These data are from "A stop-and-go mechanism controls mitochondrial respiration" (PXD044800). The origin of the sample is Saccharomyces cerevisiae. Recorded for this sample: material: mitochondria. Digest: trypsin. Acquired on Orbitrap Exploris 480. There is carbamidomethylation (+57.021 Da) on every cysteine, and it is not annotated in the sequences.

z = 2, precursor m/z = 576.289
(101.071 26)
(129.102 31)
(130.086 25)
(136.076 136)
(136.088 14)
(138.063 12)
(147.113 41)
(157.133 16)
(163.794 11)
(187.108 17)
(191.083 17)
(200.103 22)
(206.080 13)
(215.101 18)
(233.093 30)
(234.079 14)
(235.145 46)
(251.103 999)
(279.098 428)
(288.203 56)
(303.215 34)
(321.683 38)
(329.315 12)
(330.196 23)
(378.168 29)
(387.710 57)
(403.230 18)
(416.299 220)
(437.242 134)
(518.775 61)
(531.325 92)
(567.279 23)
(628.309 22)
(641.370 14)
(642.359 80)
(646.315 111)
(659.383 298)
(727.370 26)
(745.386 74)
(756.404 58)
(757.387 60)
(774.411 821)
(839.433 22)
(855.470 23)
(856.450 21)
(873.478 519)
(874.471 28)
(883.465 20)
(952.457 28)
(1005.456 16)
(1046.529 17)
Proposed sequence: DYVDQDLRK
Confidence: 0.99
Modifications: none
Calculated monoisotopic mass: 1150.5619 Da
Share of listed intensity explained: 87%
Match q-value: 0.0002
Protein: External NADH-ubiquinone oxidoreductase 1, mitochondrial (NDE1, P40215)
Location: 295-303
Species: Saccharomyces cerevisiae
Observed mass: 1150.563 Da
Order not shown by the fragments: none
Peak labels: 101.07 [immonium Q], 129.10 [y1-18], 130.09 [y1-17], 136.08 [immonium Y], 147.11 [y1], 187.11 [VD-28 internal], 215.10 [VD internal], 251.10 [a2], 279.10 [b2], 303.22 [y2], 321.68 [y5-17^2], 330.20 [y5^2], 378.17 [b3], 387.71 [y6^2], 416.30 [y3], 437.24 [y7^2], 518.78 [y8^2], 531.33 [y4], 567.28 [parent-18^2], 641.37 [y5-18], 642.36 [y5-17], 659.38 [y5], 756.40 [y6-18], 757.39 [y6-17], 774.41 [y6], 855.47 [y7-18], 856.45 [y7-17], 873.48 [y7], 1005.46 [b8]